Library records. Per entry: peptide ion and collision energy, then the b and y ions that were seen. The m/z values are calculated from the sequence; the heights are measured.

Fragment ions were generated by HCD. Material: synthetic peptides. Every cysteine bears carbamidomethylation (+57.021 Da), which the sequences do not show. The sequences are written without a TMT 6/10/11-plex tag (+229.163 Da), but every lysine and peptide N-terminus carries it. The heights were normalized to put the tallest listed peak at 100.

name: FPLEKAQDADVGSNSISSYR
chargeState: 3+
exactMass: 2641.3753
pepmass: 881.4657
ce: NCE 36
mz_values: [175.119, 338.182, 377.239, 425.214, 474.291, 512.246, 537.342, 572.860, 587.375, 625.330, 636.889, 694.403, 712.362, 716.418, 729.922, 787.435, 826.405, 836.969, 865.480, 908.996, 913.437, 963.990, 966.017, 970.459, 1009.533, 1028.511, 1066.075, 1069.527, 1085.053, 1109.591, 1133.579, 1184.554, 1234.639, 1255.591, 1370.618, 1498.677, 1569.714]
intensity_values: [30, 5, 99, 6, 5, 13, 15, 14, 9, 5, 20, 93, 7, 16, 8, 91, 8, 19, 17, 8, 9, 15, 11, 40, 13, 9, 3, 86, 7, 6, 100, 16, 20, 67, 19, 8, 12]
ion: ["y(1)", "y(2)", "b(1)", "y(3)", "b(2)", "y(4)", "b(5) 2+", "b(6) 2+", "b(3)", "y(5)", "b(7) 2+", "b(8) 2+", "y(6)", "b(4)", "b(9) 2+", "b(10) 2+", "y(7)", "b(11) 2+", "b(12) 2+", "b(13) 2+", "y(8)", "y(16) 2+", "b(14) 2+", "y(9)", "b(15) 2+", "y(17) 2+", "b(16) 2+", "y(10)", "y(18) 2+", "b(17) 2+", "y(19) 2+", "y(11)", "b(19) 2+", "y(12)", "y(13)", "y(14)", "y(15)"]

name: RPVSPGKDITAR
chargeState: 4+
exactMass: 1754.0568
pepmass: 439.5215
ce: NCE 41
mz_values: [175.119, 193.639, 246.156, 291.700, 335.216, 347.204, 362.887, 386.271, 394.257, 412.253, 432.599, 460.288, 470.294, 495.301, 503.977, 543.827, 575.315, 587.343, 636.877, 648.395, 685.404, 823.499]
intensity_values: [71, 13, 8, 2, 9, 18, 3, 10, 6, 5, 100, 44, 7, 23, 5, 47, 20, 17, 3, 7, 9, 7]
ion: ["y(1)", "b(1) 2+", "y(2)", "b(3) 2+", "b(4) 2+", "y(3)", "y(8) 3+", "b(1)", "b(7) 3+", "b(6) 2+", "b(8) 3+", "y(4)", "b(9) 3+", "y(7) 2+", "b(10) 3+", "y(8) 2+", "y(5)", "y(9) 2+", "y(10) 2+", "b(8) 2+", "y(11) 2+", "b(6)"]

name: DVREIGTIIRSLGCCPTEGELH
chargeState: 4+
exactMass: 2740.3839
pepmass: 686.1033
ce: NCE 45
mz_values: [156.077, 269.161, 300.687, 345.197, 365.208, 444.266, 455.225, 461.615, 490.626, 500.785, 528.321, 547.328, 557.327, 600.672, 613.869, 654.015, 686.366, 691.919, 720.049, 729.409, 763.063, 820.488, 900.504]
intensity_values: [100, 10, 5, 25, 3, 3, 2, 1, 1, 3, 1, 3, 5, 4, 3, 6, 1, 2, 2, 1, 1, 2, 1]
ion: ["y(1)", "y(2)", "b(3) 2+", "b(1)", "b(4) 2+", "b(2)", "y(4)", "b(10) 3+", "b(11) 3+", "b(7) 2+", "b(12) 3+", "b(13) 3+", "b(8) 2+", "b(14) 3+", "b(9) 2+", "b(15) 3+", "b(16) 3+", "b(10) 2+", "b(17) 3+", "b(4)", "b(18) 3+", "b(13) 2+", "b(14) 2+"]

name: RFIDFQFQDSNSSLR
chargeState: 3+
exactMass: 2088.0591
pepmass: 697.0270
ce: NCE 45
mz_values: [175.119, 193.639, 267.173, 288.203, 323.716, 375.235, 381.229, 386.271, 454.763, 462.267, 518.792, 533.340, 576.310, 592.327, 646.424, 663.342, 713.869, 761.451, 778.369, 906.428, 908.519, 1036.578, 1053.496, 1328.623]
intensity_values: [37, 25, 11, 7, 6, 6, 100, 12, 7, 8, 13, 6, 5, 3, 6, 33, 4, 37, 13, 7, 8, 5, 6, 2]
ion: ["y(1)", "b(1) 2+", "b(2) 2+", "y(2)", "b(3) 2+", "y(3)", "b(4) 2+", "b(1)", "b(5) 2+", "y(4)", "b(6) 2+", "b(2)", "y(5)", "b(7) 2+", "b(3)", "y(6)", "b(9) 2+", "b(4)", "y(7)", "y(8)", "b(5)", "b(6)", "y(9)", "y(11)"]

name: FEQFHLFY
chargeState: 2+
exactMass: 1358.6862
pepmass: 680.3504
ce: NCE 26
mz_values: [329.150, 442.234, 459.737, 506.281, 516.279, 579.293, 589.813, 634.340, 781.408, 918.467, 1031.551]
intensity_values: [4, 1, 100, 1, 73, 3, 42, 7, 28, 17, 4]
ion: ["y(2)", "y(3)", "b(5) 2+", "b(2)", "b(6) 2+", "y(4)", "b(7) 2+", "b(3)", "b(4)", "b(5)", "b(6)"]

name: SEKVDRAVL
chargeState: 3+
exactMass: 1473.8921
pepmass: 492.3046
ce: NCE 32
mz_values: [132.102, 231.170, 317.202, 402.255, 446.245, 451.789, 458.309, 509.303, 515.335, 573.336, 579.856]
intensity_values: [19, 11, 4, 20, 9, 32, 45, 100, 19, 7, 19]
ion: ["y(1)", "y(2)", "b(1)", "b(3) 2+", "b(2)", "b(4) 2+", "y(4)", "b(5) 2+", "y(7) 2+", "y(5)", "y(8) 2+"]

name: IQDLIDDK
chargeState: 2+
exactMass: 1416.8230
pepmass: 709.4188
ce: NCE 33
mz_values: [343.254, 376.276, 471.313, 491.303, 586.340, 606.330, 699.424, 719.414, 812.508, 832.498, 927.535, 947.525, 1042.562, 1075.583]
intensity_values: [52, 100, 19, 63, 72, 23, 20, 17, 13, 33, 25, 9, 23, 14]
ion: ["b(1)", "y(1)", "b(2)", "y(2)", "b(3)", "y(3)", "b(4)", "y(4)", "b(5)", "y(5)", "b(6)", "y(6)", "b(7)", "y(7)"]

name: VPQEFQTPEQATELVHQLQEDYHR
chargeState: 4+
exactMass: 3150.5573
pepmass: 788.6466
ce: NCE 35
mz_values: [175.119, 312.178, 329.239, 360.159, 426.291, 475.241, 554.350, 590.268, 613.289, 662.823, 683.393, 719.311, 783.887, 830.461, 834.410, 847.369, 869.929, 933.958, 958.520, 960.453, 998.480, 1047.006, 1059.567, 1088.512, 1097.530, 1225.571, 1324.639, 1437.723, 1566.766, 1667.814, 1738.851]
intensity_values: [20, 5, 58, 2, 2, 28, 31, 7, 10, 2, 100, 7, 2, 29, 5, 11, 8, 4, 20, 25, 5, 18, 10, 25, 2, 43, 16, 7, 4, 5, 3]
ion: ["y(1)", "y(2)", "b(1)", "y(5) 2+", "b(2)", "y(3)", "b(3)", "y(4)", "y(9) 2+", "y(10) 2+", "b(4)", "y(5)", "y(12) 2+", "b(5)", "y(13) 2+", "y(6)", "y(14) 2+", "y(15) 2+", "b(6)", "y(7)", "y(16) 2+", "y(17) 2+", "b(7)", "y(8)", "y(18) 2+", "y(9)", "y(10)", "y(11)", "y(12)", "y(13)", "y(14)"]

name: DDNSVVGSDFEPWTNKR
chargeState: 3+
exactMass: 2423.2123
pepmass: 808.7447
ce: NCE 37
mz_values: [175.119, 266.692, 323.714, 345.197, 374.237, 460.224, 515.803, 532.377, 574.267, 580.325, 646.420, 653.859, 661.299, 711.372, 747.467, 754.888, 760.367, 783.399, 832.933, 859.436, 882.468, 916.457, 925.984, 933.547, 983.005, 1030.599, 1040.518, 1118.516, 1125.558, 1159.642, 1265.585, 1306.711, 1394.627, 1508.770, 1565.791]
intensity_values: [13, 3, 2, 14, 3, 31, 100, 2, 11, 6, 3, 45, 31, 3, 7, 3, 43, 9, 8, 22, 3, 7, 3, 3, 5, 29, 1, 26, 6, 3, 3, 3, 7, 1, 4]
ion: ["y(1)", "y(2) 2+", "y(3) 2+", "b(1)", "y(4) 2+", "b(2)", "y(6) 2+", "y(2)", "b(3)", "y(7) 2+", "y(3)", "y(8) 2+", "b(4)", "y(9) 2+", "y(4)", "y(10) 2+", "b(5)", "y(11) 2+", "y(12) 2+", "b(6)", "y(13) 2+", "b(7)", "y(14) 2+", "y(5)", "y(15) 2+", "y(6)", "y(16) 2+", "b(9)", "b(16) 2+", "y(7)", "b(10)", "y(8)", "b(11)", "y(10)", "y(11)"]

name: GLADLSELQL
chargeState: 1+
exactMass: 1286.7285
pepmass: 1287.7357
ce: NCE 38
mz_values: [287.192, 400.276, 471.313, 586.340, 699.424, 786.456, 915.498, 1028.583, 1156.641]
intensity_values: [17, 22, 15, 100, 19, 21, 27, 6, 2]
ion: ["b(1)", "b(2)", "b(3)", "b(4)", "b(5)", "b(6)", "b(7)", "b(8)", "b(9)"]

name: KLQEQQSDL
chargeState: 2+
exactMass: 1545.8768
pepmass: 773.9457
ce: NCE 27
mz_values: [462.219, 479.310, 543.340, 587.428, 590.278, 607.369, 650.885, 700.512, 708.398, 828.571, 957.613, 1085.672]
intensity_values: [3, 8, 12, 5, 2, 37, 27, 2, 100, 4, 4, 3]
ion: ["y(4)", "b(4) 2+", "b(5) 2+", "b(1)", "y(5)", "b(6) 2+", "b(7) 2+", "b(2)", "b(8) 2+", "b(3)", "b(4)", "b(5)"]